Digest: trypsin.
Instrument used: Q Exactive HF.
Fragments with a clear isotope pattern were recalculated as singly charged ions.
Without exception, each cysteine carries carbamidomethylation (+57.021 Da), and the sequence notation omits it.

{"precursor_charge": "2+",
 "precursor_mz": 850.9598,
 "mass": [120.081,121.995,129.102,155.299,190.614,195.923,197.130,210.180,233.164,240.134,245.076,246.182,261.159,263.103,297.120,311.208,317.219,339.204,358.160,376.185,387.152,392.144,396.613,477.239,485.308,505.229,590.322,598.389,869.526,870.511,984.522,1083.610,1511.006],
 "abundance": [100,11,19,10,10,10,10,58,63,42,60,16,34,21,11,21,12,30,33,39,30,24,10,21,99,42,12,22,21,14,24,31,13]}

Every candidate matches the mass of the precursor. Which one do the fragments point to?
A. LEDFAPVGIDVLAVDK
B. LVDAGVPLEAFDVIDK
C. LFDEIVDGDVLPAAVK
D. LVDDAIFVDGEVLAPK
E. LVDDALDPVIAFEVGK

C (LFDEIVDGDVLPAAVK).

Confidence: confident
Peak annotations: 120.081 is imm. F, 129.102 is y1-H2O, 233.164 is a2, 240.134 is int PAA, 245.076 is int DE, 246.182 is y2, 261.159 is b2, 263.103 is int FD, 317.219 is y3, 339.204 is int PAAV, 358.160 is int DEI, 376.185 is b3, 387.152 is int VDGD, 392.144 is int FDE, 485.308 is y5, 505.229 is b4, 598.389 is y6, 869.526 is y9, 984.522 is y10, 1083.610 is y11